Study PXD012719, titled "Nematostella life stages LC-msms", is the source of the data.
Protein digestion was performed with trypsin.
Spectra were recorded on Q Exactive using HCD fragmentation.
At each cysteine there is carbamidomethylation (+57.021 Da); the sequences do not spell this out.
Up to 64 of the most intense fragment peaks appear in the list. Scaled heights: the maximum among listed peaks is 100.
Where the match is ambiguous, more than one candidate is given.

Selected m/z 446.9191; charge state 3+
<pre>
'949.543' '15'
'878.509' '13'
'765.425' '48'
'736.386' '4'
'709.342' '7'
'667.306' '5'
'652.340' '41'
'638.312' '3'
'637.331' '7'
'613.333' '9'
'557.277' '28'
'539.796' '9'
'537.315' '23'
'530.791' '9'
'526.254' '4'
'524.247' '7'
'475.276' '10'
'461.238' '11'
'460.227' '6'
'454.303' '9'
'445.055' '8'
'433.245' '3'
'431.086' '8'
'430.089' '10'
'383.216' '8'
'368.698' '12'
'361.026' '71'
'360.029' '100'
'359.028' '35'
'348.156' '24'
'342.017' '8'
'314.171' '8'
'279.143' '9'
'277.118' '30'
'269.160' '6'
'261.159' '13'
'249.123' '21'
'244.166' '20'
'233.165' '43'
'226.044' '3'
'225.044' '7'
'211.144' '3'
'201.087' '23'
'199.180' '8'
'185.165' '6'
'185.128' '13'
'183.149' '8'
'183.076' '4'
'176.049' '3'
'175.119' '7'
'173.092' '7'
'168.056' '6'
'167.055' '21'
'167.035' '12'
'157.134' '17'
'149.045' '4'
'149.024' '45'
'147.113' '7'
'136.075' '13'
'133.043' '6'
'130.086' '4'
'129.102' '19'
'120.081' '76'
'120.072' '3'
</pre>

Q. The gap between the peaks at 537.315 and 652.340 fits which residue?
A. Between the peaks lies a gap of 115.025, matching aspartate (D), for which the residue mass is 115.027.

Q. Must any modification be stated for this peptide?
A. No, nothing to report.

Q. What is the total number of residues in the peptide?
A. A total of 11 residues.

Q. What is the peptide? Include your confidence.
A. IFEAILDAYRK (0.99)

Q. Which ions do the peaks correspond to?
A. 147.113: y1, 537.315: y4, 269.160: y4²⁺, 652.340: y5, 765.425: y6, 383.216: y6²⁺, 878.509: y7, 949.543: y8, 475.276: y8²⁺, 539.796: y9²⁺, 613.333: y10²⁺, 261.159: b2, 461.238: b4, 129.102: y1-H2O, 130.086: y1-NH3, 530.791: y9-H2O²⁺, 233.165: a2, 433.245: a4, 314.171: internal EAI, 348.156: internal FEA, 120.081: Imm-F, 136.075: Imm-Y

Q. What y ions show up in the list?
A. y1, y4, y5, y6, y7, y8, y9 and y10.

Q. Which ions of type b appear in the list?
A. b2 and b4.

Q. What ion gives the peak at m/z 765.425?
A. That peak, m/z 765.425, is y6: the last 6 residues (LDAYRK), charge 1+.